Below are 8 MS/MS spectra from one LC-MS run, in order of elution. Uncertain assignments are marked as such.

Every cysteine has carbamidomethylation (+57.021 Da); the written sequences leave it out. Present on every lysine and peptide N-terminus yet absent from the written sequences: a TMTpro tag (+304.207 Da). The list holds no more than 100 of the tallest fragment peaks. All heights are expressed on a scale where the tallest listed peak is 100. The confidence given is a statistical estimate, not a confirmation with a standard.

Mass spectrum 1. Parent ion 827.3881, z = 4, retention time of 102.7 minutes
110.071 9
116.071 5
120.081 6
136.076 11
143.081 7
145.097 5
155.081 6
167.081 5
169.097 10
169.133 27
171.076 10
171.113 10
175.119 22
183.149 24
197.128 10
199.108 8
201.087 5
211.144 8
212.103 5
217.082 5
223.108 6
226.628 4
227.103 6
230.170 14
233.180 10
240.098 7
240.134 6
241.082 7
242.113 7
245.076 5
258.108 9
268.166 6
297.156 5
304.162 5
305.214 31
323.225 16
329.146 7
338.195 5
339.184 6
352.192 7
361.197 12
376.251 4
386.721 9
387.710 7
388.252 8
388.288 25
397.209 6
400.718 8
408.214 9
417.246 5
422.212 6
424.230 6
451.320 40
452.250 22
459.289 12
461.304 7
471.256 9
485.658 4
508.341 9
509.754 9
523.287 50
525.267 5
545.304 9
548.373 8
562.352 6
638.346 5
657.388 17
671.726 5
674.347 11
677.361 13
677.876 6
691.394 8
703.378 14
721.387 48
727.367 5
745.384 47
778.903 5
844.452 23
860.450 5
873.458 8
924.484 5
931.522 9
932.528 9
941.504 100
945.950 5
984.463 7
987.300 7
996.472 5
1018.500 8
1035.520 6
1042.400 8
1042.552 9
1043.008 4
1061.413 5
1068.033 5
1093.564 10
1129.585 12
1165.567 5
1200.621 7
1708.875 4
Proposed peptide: M(+15.99)APTPIPTRS(+79.97)PS(+79.97)DSSTASTPVAEQIER
Certainty: 0.20
Not ruled out: M(+15.99)APTPIPTRS(+79.97)PSDS(+79.97)STASTPVAEQIER 0.20; M(+15.99)APTPIPTRS(+79.97)PSDSS(+79.97)TASTPVAEQIER 0.20; M(+15.99)APTPIPTRS(+79.97)PSDSST(+79.97)ASTPVAEQIER 0.10
The fragments leave the site open.
Fragment ions under the best match: 175.12 (y1), 268.17 (internal-PVA), 304.16 (y2), 305.21 (cleaved tag), 329.15 (internal-AEQ), 397.21 (internal-PVAE), 417.25 (y3), 452.25 (b1), 459.29 (b2-CH4SO), 471.26 (y8^2), 523.29 (b2), 525.27 (internal-PVAEQ), 545.30 (y4), 657.39 (b4-CH4SO), 674.35 (y5), 677.88 (b10-H3PO4^2), 703.38 (b4-H2O), 721.39 (b4), 727.37 (y6-H2O), 745.38 (y6), 844.45 (y7), 924.48 (y8-NH3), 931.52 (b6), 932.53 (b6+i), 941.50 (y8), 1042.55 (y9), 1129.59 (y10), 1200.62 (y11)

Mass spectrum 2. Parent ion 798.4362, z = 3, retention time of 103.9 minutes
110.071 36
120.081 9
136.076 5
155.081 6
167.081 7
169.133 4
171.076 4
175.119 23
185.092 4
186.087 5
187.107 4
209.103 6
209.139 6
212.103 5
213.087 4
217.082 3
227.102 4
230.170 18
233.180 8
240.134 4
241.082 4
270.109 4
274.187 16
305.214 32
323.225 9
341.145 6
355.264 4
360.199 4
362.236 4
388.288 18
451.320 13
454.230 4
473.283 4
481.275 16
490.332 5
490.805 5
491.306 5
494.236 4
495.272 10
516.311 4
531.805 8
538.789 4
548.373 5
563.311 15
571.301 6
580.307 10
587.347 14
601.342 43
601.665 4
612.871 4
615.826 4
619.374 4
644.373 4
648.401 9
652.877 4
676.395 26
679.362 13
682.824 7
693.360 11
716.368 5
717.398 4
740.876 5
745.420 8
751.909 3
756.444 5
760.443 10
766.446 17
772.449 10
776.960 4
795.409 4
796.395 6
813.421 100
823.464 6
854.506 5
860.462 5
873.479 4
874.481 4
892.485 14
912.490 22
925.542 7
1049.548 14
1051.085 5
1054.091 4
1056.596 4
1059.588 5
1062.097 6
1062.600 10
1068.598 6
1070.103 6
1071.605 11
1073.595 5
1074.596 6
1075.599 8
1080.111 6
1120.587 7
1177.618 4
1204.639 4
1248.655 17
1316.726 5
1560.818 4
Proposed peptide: KSSS(+79.97)LESLQTAVAEVR
Certainty: 0.50
Not ruled out: KSS(+79.97)SLESLQTAVAEVR 0.25; KS(+79.97)SSLESLQTAVAEVR 0.10
The fragments leave the site open.
Protein match: Partitioning defective 3 homolog B (PARD3B, Q8TEW8)
Fragment ions under the best match: 175.12 (y1), 274.19 (y2), 305.21 (cleaved tag), 490.81 (b4-H3PO4^2), 491.31 (b4-H3PO4^2+i), 644.37 (y6), 745.42 (y7), 751.91 (b8-H2O^2), 873.48 (y8), 1073.60 (y10), 1074.60 (y10+i), 1075.60 (y10+2i)

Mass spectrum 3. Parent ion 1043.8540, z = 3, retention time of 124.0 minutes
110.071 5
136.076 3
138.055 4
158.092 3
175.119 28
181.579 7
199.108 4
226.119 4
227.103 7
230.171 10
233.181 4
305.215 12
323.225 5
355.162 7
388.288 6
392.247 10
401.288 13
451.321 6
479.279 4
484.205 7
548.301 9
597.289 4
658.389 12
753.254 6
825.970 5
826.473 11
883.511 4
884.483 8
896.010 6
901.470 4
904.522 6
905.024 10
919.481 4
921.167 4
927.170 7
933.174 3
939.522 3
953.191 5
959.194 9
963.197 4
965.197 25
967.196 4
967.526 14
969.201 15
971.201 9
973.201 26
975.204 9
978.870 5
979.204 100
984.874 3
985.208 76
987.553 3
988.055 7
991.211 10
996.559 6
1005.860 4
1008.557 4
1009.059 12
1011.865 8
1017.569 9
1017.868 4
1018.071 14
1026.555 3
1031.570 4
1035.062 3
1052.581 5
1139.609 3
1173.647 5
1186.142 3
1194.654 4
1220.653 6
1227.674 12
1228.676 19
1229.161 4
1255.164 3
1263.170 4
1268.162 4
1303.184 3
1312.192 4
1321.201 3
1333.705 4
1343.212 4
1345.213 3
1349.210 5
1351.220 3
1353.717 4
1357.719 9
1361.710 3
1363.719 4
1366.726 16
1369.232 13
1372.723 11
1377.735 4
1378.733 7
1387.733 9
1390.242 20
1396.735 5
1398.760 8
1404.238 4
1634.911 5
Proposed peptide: SSS(+79.97)LGNS(+79.97)PERGPLRPFVPEQELLR
Certainty: 0.85
Precursor error: +0.6 ppm | Protein match: Alpha-tubulin N-acetyltransferase 1 (ATAT1, Q5SQI0)
Fragment ions: 158.09 (y1-NH3), 175.12 (y1), 305.22 (cleaved tag), 392.25 (b1), 401.29 (y3), 479.28 (b2), 548.30 (b3-H3PO4), 658.39 (y5), 825.97 (y14^2), 884.48 (y7), 1008.56 (y17-NH3^2), 1227.67 (y10)

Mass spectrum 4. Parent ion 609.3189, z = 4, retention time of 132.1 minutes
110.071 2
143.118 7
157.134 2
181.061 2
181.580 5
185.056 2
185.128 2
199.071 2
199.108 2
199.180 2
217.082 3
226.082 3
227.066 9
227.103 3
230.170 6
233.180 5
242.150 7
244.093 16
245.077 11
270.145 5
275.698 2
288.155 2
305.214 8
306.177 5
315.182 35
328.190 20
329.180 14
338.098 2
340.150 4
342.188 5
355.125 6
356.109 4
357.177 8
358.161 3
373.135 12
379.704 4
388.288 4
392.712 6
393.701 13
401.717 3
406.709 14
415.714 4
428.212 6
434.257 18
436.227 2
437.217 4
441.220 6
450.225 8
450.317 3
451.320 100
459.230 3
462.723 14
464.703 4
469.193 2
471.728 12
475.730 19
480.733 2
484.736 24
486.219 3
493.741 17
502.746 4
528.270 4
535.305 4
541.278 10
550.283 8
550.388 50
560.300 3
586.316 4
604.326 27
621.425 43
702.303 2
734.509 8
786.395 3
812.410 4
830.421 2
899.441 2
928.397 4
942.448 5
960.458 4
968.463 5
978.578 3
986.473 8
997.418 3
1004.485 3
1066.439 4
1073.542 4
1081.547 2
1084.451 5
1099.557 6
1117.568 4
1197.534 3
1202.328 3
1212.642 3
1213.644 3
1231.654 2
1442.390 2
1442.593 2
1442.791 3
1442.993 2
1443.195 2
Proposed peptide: ETS(+79.97)PESSLIQDEIAVK
Certainty: 0.98
Precursor error: -3.0 ppm | Protein match: Microtubule-associated protein 2 (MAP2, P11137)
Fragment ions: 270.15 (internal-SSL-H2O), 275.70 (y2^2), 288.16 (internal-SSL), 305.21 (cleaved tag), 340.15 (internal-DEI-H2O), 355.13 (internal-QDE-H2O), 357.18 (internal-IQD), 358.16 (internal-DEI), 373.14 (internal-QDE), 434.26 (b1), 451.32 (y1), 486.22 (internal-IQDE), 535.31 (b2), 550.39 (y2), 604.33 (b3-H3PO4), 621.43 (y3), 702.30 (b3), 734.51 (y4), 830.42 (b5-H3PO4), 928.40 (b5), 978.58 (y6), 997.42 (b6-H2O), 1004.49 (b7-H3PO4), 1084.45 (b7-H2O), 1117.57 (b8-H3PO4), 1197.53 (b8-H2O)

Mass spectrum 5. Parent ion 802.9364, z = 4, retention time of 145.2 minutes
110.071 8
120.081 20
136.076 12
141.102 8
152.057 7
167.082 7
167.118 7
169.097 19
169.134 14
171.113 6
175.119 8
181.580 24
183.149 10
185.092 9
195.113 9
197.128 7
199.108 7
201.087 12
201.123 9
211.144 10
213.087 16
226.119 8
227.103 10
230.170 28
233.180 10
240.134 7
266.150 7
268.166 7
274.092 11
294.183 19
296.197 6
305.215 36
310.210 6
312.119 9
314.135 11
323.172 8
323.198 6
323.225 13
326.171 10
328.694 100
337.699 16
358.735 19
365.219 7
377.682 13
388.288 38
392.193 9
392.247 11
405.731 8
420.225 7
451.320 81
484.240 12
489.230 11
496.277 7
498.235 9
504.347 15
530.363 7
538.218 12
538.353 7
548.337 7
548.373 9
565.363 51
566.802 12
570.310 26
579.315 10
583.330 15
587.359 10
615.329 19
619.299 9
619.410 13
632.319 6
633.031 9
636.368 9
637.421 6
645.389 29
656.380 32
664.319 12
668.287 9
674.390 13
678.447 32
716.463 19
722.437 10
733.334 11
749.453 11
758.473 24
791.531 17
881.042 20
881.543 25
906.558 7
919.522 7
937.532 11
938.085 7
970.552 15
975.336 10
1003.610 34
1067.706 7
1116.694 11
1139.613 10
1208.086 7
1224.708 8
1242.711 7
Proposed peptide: RGS(+79.97)SPGS(+79.97)LEIPKDLPDILNK
Certainty: 0.70
Not ruled out: RGSS(+79.97)PGS(+79.97)LEIPKDLPDILNK 0.20; RGS(+79.97)S(+79.97)PGSLEIPKDLPDILNK 0.10
The fragments leave the site open.
Protein match: Ral GTPase-activating protein subunit alpha-1 (RALGAPA1, Q6GYQ0)
Fragment ions under the best match: 294.18 (b3-H3PO4^2), 305.22 (cleaved tag), 326.17 (internal-DLP), 337.70 (b4-H3PO4^2), 377.68 (b4-H2O^2), 451.32 (y1), 498.24 (b7-H3PO4^2), 538.22 (b7-H2O^2), 548.34 (y2-NH3), 565.36 (y2), 587.36 (b3-H3PO4), 619.30 (b9-H3PO4^2), 645.39 (internal-PKD), 668.29 (b9^2), 674.39 (b4-H3PO4), 678.45 (y3), 758.47 (internal-IPKD), 791.53 (y4), 881.04 (y10^2), 881.54 (y10^2+i), 906.56 (y5), 970.55 (internal-PKDLPD), 1003.61 (y6), 1116.69 (y7)

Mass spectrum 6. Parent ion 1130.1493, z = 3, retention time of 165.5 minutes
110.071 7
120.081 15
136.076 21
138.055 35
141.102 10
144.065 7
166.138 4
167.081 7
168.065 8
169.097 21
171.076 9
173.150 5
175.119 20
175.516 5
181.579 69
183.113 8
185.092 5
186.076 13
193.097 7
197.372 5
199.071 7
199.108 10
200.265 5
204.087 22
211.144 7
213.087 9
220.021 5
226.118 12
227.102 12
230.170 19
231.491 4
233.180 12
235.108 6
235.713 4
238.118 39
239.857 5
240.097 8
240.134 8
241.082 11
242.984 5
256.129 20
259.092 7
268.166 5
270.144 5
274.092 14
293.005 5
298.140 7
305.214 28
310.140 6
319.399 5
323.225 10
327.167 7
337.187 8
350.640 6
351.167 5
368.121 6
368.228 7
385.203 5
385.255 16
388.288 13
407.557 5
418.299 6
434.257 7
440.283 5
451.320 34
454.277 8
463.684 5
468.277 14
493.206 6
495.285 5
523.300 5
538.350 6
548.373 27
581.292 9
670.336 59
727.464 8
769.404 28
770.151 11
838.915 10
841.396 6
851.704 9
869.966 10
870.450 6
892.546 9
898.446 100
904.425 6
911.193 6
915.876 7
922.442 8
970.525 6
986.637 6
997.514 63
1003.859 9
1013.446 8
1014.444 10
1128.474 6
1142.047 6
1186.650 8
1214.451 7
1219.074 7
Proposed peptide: YSDVEVPASVTGYSFASDGDS(+79.97)GTCS(+79.97)PLR
Certainty: 0.25
Not ruled out: YSDVEVPASVTGYSFAS(+79.97)DGDSGTCS(+79.97)PLR 0.15; YSDVEVPASVTGYSFASDGDSGT(+79.97)CS(+79.97)PLR 0.10; YSDVEVPASVTGY(+79.97)SFASDGDSGTCS(+79.97)PLR 0.10
The fragments leave the site open.
Fragment ions under the best match: 120.08 (imm. F), 136.08 (imm. Y), 175.12 (y1), 238.12 (internal-PAS-H2O), 256.13 (internal-PAS), 268.17 (internal-VPA), 305.21 (cleaved tag), 368.23 (y3-NH3), 385.26 (y3), 440.28 (a1), 454.28 (y4-H3PO4), 468.28 (b1), 670.34 (b3), 769.40 (b4), 870.45 (a5), 898.45 (b5), 997.51 (b6)

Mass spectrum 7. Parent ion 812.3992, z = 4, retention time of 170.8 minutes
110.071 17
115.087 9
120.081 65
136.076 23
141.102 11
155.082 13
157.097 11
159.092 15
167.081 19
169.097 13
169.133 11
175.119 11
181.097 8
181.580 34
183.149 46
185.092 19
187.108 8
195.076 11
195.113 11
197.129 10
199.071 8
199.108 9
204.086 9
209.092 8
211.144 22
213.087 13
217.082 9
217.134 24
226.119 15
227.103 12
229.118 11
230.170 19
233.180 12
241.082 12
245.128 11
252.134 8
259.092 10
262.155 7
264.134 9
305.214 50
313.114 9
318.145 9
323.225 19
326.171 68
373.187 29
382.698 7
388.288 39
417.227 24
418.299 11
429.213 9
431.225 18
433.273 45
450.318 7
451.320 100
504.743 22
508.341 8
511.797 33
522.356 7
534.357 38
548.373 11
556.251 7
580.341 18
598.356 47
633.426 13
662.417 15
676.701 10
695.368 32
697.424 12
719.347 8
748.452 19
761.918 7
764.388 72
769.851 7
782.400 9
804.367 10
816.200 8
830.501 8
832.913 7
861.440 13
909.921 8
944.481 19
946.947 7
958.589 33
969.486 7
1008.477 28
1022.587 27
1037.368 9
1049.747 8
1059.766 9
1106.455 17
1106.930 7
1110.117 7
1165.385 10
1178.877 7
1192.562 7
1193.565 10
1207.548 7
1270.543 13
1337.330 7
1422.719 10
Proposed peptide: QFDS(+79.97)PM(+15.99)PSPFQGGSFTLPLDVM(+15.99)K
Certainty: 0.99
Precursor error: +0.1 ppm | Protein match: Microtubule-associated protein 2 (MAP2, P11137)
Fragment ions: 120.08 (imm. F), 305.21 (cleaved tag), 326.17 (internal-PLD), 373.19 (internal-PFQ), 429.21 (internal-PSPF), 433.27 (b1), 451.32 (y1), 511.80 (y6^2), 534.36 (y2-CH4SO), 580.34 (b2), 598.36 (y2), 633.43 (y3-CH4SO), 695.37 (b3), 697.42 (y3), 748.45 (y4-CH4SO), 764.39 (b4-H3PO4), 861.44 (b5-H3PO4), 958.59 (y6-CH4SO), 1008.48 (b6-H3PO4), 1022.59 (y6), 1106.46 (b6), 1192.56 (b8-H3PO4), 1193.57 (b8-H3PO4+i)

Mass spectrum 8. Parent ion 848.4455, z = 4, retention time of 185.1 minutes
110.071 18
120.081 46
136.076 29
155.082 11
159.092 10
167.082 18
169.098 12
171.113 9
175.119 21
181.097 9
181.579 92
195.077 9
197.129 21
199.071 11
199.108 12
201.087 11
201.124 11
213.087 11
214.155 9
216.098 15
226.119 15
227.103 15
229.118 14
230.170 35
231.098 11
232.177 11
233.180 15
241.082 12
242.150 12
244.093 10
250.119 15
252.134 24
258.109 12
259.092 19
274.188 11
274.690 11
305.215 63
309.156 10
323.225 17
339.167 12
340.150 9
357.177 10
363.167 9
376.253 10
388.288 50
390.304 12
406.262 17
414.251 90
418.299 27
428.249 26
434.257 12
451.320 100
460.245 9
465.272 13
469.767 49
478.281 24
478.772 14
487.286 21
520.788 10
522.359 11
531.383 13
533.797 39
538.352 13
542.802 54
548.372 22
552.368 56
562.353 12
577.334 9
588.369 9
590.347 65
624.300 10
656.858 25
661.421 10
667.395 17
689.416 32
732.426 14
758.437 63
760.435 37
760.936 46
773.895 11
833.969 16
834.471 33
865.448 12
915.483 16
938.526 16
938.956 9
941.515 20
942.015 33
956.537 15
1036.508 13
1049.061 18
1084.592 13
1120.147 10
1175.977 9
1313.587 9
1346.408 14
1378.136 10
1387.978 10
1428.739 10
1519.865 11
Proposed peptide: LGDVS(+79.97)PTQIDVSQFGSFKEDTK
Certainty: 0.99
Precursor error: -1.4 ppm | Protein match: Microtubule-associated protein 1B (MAP1B, P46821)
Fragment ions: 120.08 (imm. F), 305.22 (cleaved tag), 357.18 (internal-QID), 363.17 (internal-SQF), 390.30 (a1), 418.30 (b1), 451.32 (y1), 552.37 (y2), 562.35 (a3), 590.35 (b3), 661.42 (a4), 667.40 (y3), 689.42 (b4), 758.44 (b5-H3PO4), 760.44 (y8^2), 760.94 (y8^2+i), 833.97 (y9^2), 941.52 (y11^2), 942.02 (y11^2+i), 956.54 (b7-H3PO4), 1036.51 (b7-H2O), 1084.59 (b8-H3PO4), 1519.87 (y8)

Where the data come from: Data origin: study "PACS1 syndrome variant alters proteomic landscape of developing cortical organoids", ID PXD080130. Sampled organism(s): Homo sapiens. The sample: material: cortical organoids. The peptides result from digestion with trypsin. Which instrument and fragmentation? Orbitrap Fusion Lumos and HCD.